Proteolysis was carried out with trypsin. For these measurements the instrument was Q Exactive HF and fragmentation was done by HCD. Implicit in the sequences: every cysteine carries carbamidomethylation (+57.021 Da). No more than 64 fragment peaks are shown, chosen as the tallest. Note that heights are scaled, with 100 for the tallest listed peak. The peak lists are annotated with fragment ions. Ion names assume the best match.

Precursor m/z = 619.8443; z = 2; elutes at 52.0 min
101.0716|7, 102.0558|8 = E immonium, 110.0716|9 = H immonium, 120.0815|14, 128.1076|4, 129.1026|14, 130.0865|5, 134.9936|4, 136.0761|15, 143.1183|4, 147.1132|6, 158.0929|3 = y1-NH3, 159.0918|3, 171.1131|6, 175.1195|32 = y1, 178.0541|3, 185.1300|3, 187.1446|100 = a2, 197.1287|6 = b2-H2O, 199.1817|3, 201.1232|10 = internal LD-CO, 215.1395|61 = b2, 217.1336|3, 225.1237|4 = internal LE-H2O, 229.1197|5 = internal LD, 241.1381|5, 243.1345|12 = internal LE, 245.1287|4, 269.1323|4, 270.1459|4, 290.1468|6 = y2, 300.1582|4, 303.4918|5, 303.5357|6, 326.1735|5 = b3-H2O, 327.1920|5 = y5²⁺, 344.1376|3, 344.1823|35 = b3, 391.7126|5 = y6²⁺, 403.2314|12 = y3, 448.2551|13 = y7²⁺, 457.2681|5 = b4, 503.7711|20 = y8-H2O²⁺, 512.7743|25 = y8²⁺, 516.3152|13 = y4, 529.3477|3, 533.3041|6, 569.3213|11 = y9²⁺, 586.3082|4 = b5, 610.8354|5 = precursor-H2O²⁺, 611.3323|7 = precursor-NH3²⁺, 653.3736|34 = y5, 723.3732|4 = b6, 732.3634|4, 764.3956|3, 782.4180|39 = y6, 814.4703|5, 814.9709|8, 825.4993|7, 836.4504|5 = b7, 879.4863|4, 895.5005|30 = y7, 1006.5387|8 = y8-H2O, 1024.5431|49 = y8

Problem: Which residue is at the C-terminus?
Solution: R (arginine).

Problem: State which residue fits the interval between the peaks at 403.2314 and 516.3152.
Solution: A difference of 113.0838 is observed; it matches leucine or isoleucine (L/I), residue mass 113.0841.

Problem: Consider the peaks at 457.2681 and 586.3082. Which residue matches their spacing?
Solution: For a gap of 129.0401, the match is glutamate (E), with residue mass 129.0426.

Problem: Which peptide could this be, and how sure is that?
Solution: TLEIEHLLDR (0.99)

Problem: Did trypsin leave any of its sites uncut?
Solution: No missed sites.

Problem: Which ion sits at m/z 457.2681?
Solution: The peak at m/z 457.2681 is the ion b4, which here means the first 4 residues (TLEI), charge 1+.

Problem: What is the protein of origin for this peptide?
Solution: Multiple sugar transport system ATP-binding protein (DFP98_13680, A0A3D9I7B0, Cohnella phaseoli), residues 122 to 131 (shared; other genes: 1).